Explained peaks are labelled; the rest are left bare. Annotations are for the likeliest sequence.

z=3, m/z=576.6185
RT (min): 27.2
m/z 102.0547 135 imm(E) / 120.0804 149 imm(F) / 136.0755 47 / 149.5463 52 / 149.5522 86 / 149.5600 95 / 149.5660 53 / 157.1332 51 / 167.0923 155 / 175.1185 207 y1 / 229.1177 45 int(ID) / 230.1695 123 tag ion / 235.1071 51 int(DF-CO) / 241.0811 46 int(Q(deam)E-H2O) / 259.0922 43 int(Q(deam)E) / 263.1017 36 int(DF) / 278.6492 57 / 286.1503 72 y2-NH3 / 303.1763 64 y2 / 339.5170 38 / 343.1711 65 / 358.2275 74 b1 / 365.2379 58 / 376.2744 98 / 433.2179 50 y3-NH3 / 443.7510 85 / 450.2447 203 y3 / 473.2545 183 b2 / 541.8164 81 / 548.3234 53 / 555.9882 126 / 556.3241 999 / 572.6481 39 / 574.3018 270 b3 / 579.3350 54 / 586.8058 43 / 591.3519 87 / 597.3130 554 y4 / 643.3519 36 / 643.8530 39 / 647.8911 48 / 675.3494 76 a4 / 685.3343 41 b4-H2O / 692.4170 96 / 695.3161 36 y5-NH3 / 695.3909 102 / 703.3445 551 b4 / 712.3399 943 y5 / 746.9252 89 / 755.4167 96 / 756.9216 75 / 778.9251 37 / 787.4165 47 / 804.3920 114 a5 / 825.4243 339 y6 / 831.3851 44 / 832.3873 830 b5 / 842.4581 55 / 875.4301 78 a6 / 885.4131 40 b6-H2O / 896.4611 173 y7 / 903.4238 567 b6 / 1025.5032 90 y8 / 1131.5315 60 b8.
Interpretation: (tmt)-QDTQ(deam)EAIDFFQR (very strong)
Monoisotopic mass: 1726.8365 Da; Error: -1.6 ppm; From protein: alcohol dehydrogenase (CTHT_0004620, G0RXX4); Taxon: Chaetomium thermophilum; Residues whose order the peaks leave open: none

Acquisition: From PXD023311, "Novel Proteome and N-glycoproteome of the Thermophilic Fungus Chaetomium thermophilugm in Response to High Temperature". This sample is of Thermochaetoides thermophila origin. Sample conditions: strain: CGMCC 3.17990; material: mycelium; medium: CCM medium; time: 3 days growth; temperature: 30, 50 and 55 °C mixed in one TMT set; fraction: 2. The proteins had been digested by trypsin. The instrument in this experiment was Q Exactive Plus; ions were fragmented by HCD.